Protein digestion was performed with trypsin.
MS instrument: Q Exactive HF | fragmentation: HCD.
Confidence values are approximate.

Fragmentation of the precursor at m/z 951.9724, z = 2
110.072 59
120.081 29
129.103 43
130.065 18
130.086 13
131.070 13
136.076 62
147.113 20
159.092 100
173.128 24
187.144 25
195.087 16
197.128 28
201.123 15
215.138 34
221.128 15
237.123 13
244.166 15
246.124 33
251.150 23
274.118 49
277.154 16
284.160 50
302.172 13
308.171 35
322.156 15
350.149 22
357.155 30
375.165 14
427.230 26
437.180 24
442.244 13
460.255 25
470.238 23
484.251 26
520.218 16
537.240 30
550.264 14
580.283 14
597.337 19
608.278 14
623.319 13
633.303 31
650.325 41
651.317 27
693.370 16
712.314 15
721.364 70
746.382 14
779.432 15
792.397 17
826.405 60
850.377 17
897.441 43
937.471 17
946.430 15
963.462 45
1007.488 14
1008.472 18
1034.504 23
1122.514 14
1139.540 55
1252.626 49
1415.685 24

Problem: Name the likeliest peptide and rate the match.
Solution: LTSWYLNQAGGDLGHLAS
ID confidence: 99%

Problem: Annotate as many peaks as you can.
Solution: immonium H at 110.072 | immonium Y at 136.076 | immonium W at 159.092 | a2 at 187.144 | int GH at 195.087 | b2-H2O at 197.128 | b2 at 215.138 | int SW-CO at 246.124 | int HL at 251.150 | int SW at 274.118 | int YL at 277.154 | b3-H2O at 284.160 | b3 at 302.172 | int LGH at 308.171 | int WY-CO at 322.156 | int WY at 350.149 | int TSW-H2O at 357.155 | int TSW at 375.165 | y4 at 427.230 | int SWY at 437.180 | b4-H2O at 470.238 | y5 at 484.251 | int SWYL at 550.264 | y6 at 597.337 | a5 at 623.319 | b5-H2O at 633.303 | b5 at 651.317 | b6-H2O at 746.382 | y9 at 826.405 | y10 at 897.441 | y11-H2O at 1007.488 | y11-NH3 at 1008.472 | y12-NH3 at 1122.514 | y12 at 1139.540 | y13 at 1252.626 | y14 at 1415.685

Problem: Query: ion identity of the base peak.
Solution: m/z 159.092, ion immonium W, the immonium ion of tryptophan.

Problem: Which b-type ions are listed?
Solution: b2, b3 and b5.

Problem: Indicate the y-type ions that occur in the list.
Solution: y4, y5, y6, y9, y10, y12, y13 and y14.

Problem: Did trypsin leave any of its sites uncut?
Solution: None present.